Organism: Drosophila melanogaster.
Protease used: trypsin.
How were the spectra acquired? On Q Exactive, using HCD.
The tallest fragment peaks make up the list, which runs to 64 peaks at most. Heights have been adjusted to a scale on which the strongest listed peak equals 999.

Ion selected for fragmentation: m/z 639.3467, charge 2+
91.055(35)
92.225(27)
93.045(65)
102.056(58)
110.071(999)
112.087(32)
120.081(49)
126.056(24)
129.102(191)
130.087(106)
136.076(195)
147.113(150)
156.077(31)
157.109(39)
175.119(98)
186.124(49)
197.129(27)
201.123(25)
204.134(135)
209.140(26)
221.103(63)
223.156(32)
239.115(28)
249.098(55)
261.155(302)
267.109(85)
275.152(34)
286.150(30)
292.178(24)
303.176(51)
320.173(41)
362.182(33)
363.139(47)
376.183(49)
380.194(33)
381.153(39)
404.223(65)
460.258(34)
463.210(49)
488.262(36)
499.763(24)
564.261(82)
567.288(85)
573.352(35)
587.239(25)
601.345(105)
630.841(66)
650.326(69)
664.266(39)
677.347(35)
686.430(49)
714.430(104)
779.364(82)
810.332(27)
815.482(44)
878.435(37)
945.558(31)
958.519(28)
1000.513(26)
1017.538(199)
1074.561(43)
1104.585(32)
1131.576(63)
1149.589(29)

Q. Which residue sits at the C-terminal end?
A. K, lysine.

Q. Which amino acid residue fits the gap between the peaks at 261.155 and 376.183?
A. Here the gap is 115.028, a match for aspartate (D) with its residue mass of 115.027.

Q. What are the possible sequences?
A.
  RYPALLTSDGGK [99%]

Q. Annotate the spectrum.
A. y(3)+ = 261.155 | b(9)+ = 1017.538 | Y immonium = 136.076 | y(1)-H2O+ = 129.102 | y(1)+ = 147.113 | y(2)+ = 204.134 | y(1)-NH3+ = 130.087 | b(5)+ = 601.345 | b(6)+ = 714.430 | y(6)+ = 564.261 | b(11)+ = 1131.576 | y(2)-H2O+ = 186.124 | a(6)+ = 686.430 | y(4)+ = 376.183 | y(5)+ = 463.210 | b(7)+ = 815.482 | b(10)+ = 1074.561 | b(2)+ = 320.173 | b(4)+ = 488.262 | y(7)+ = 677.347 | a(5)+ = 573.352 | R-NH3 immonium = 112.087 | y(10)+ = 958.519 | b(9)-NH3+ = 1000.513 | a(2)+ = 292.178